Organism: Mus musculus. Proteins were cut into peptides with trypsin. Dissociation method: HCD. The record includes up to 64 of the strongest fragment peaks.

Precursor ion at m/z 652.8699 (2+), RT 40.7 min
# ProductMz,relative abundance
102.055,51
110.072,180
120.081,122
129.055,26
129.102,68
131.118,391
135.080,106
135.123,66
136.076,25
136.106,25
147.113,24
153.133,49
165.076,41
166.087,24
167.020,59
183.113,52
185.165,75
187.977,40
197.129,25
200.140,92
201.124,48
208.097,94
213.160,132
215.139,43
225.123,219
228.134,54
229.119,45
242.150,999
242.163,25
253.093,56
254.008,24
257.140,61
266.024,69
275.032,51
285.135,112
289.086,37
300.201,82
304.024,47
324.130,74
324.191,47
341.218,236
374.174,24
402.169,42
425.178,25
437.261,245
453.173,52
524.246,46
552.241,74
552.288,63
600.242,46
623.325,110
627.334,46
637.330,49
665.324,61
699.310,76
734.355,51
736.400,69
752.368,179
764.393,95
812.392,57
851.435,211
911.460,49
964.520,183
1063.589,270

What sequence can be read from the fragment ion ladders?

In neutral form, the 2+ precursor at m/z 652.8699 has a mass of 1303.725 Da.

y-ion series, C-terminus onward, starting at 19.018 (water plus a proton):
y1 153.133: +134.115 = K(+6.02)
y2 300.201: +147.068 = F
y3 437.261: +137.060 = H
y4 552.288: +115.027 = D
y5 623.325: +71.037 = A
y6 752.368: +129.043 = E
y7 851.435: +99.067 = V
y8 964.520: +113.085 = L/I
y9 1063.589: +99.069 = V
Remaining mass between the last y ion and MH+: 241.14 = a gap that fits L/I + Q (order open)

Reading from the N-terminal end, the b series starts at a proton (1.007):
b2 242.150: +241.143 = a gap that fits L/I + Q (order open)
b3 341.218: +99.068 = V

Result: [gap 241.143]VLVEADHFK(+6), incomplete where a mass is shown. Any L could be I.

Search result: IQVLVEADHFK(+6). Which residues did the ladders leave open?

Gap 241.143 -> IQ (241.143)
Whole peptide: calculated 1303.723 Da, measured 1303.725.

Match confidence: 99%
Ion assignments:
ion	m/z
immonium E	102.055
immonium H	110.072
immonium F	120.081
y1-H2O	135.123
y1-NH3	136.106
y1	153.133
int(VL-CO)	185.165
int(QV-CO)	200.140
int(VE-CO)	201.124
int(VL)	213.160
b2-NH3	225.123
int(QV)	228.134
int(VE)	229.119
b2	242.150
int(DH)	253.093
int(HF-CO)	257.140
int(HF)	285.135
y2	300.201
int(ADH)	324.130
b3-NH3	324.191
b3	341.218
y3	437.261
int(EADH)	453.173
y4	552.288
y5	623.325
y6-H2O	734.355
y6	752.368
y7	851.435
y8	964.520
y9	1063.589